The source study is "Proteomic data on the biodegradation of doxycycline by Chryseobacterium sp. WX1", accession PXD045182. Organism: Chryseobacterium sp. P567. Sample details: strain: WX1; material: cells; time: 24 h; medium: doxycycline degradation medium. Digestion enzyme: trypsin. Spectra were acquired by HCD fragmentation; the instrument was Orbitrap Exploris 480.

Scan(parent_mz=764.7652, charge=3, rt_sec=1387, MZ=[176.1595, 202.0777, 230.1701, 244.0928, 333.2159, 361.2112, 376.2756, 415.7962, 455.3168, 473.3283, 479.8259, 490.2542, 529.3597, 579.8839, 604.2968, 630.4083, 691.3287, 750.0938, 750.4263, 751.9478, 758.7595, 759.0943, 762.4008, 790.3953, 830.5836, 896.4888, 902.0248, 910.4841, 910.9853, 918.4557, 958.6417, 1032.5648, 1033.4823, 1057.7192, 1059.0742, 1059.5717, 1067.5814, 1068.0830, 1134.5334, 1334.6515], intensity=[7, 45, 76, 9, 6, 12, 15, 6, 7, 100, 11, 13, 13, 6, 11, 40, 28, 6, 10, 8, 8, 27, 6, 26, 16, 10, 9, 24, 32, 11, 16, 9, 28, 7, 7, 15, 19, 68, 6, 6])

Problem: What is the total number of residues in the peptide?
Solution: Residues: 14.

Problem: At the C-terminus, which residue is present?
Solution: Lysine, written K.

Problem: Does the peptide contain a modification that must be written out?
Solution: Yes. What should be reported: a TMT 6/10/11-plex tag on the N-terminus, a TMT 6/10/11-plex tag on K12 and a TMT 6/10/11-plex tag on K14.

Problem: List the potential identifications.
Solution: {"(tmt)-MENSVQDTTVQK(tmt)PK(tmt)": "almost certain, 99%"}

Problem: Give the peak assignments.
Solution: 230.1701 (cleaved tag), 244.0928 (internal EN), 333.2159 (a1), 361.2112 (b1), 376.2756 (y1), 415.7962 (y3^2+), 455.3168 (y2-18), 473.3283 (y2), 479.8259 (y4^2+), 490.2542 (b2), 529.3597 (y5^2+), 579.8839 (y6^2+), 604.2968 (b3), 630.4083 (y7^2+), 691.3287 (b4), 751.9478 (y9^2+), 758.7595 (precursor-18^3+), 759.0943 (precursor-17^3+), 762.4008 (a5), 790.3953 (b5), 830.5836 (y3), 902.0248 (y12^2+), 910.4841 (b12^2+), 910.9853 (b12^2+ 13C), 918.4557 (b6), 958.6417 (y4), 1033.4823 (b7), 1057.7192 (y5), 1134.5334 (b8), 1334.6515 (b10)